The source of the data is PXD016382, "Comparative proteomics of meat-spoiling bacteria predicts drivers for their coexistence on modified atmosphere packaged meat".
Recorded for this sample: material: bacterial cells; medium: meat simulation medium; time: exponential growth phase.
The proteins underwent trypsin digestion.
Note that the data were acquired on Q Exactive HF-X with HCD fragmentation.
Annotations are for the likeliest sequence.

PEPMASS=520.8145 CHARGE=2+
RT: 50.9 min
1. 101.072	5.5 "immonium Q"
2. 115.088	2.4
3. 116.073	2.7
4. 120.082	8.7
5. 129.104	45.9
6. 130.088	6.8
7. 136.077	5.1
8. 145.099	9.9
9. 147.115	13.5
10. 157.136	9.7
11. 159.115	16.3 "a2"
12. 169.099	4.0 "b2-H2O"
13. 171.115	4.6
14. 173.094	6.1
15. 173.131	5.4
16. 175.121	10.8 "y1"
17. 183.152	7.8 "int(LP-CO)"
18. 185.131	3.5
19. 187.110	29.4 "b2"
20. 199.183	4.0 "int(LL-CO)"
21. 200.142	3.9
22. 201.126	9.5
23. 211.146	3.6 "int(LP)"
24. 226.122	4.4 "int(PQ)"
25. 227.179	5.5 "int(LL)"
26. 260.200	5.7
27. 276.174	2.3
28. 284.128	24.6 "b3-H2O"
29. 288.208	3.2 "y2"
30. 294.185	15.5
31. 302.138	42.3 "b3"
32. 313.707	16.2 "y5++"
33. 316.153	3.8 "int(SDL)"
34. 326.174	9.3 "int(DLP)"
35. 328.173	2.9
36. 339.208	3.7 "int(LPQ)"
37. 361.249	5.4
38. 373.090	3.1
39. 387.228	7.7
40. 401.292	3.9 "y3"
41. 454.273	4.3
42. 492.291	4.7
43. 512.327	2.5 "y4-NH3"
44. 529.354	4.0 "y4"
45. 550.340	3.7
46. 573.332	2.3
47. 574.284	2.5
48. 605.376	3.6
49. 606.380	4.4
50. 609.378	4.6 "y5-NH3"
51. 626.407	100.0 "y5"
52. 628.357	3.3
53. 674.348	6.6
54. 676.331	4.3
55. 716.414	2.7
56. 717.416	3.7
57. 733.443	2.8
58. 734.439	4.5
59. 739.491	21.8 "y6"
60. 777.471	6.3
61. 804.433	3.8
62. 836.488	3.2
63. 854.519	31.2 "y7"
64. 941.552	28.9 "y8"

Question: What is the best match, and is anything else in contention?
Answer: VSDLPQLLR [very strong, 99%]

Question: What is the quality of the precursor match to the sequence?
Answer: m/z calculated: 520.8086. Resulting error: +11.4 ppm.

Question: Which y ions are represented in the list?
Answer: y1, y2, y3, y4, y5, y6, y7 and y8.

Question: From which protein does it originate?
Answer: Accessory Sec system protein Asp3 (asp3, A0AB35FZ26, Leuconostoc gelidum), residues 57 to 65 (shared; other genes: 2).

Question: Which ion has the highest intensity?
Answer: The peak at m/z 626.407 belongs to y5, i.e. the last 5 residues (PQLLR), charge 1+.